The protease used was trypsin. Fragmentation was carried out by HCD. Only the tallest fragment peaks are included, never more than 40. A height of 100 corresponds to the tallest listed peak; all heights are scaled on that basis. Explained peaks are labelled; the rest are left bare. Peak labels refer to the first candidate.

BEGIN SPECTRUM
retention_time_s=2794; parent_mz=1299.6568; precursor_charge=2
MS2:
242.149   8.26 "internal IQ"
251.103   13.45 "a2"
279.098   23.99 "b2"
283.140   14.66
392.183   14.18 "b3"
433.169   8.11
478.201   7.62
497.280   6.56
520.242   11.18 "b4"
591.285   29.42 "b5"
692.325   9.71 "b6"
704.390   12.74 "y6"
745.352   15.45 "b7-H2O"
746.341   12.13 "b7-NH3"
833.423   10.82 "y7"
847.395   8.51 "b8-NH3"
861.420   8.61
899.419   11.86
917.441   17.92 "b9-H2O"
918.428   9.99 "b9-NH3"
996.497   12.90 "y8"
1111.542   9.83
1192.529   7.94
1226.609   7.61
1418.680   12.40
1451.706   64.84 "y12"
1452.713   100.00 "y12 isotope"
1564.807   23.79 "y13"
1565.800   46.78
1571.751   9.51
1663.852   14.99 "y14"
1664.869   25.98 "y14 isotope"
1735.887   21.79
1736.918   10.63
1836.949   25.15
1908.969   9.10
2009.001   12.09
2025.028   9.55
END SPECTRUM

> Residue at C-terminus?
Lysine (K).

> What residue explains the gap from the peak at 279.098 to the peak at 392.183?
The step is 113.085; leucine or isoleucine (L/I) has residue mass 113.084 and matches it.

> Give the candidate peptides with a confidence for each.
DYIQATATAVLPMLNYELSDEIK
Posterior probability: 99%
Competing matches: none found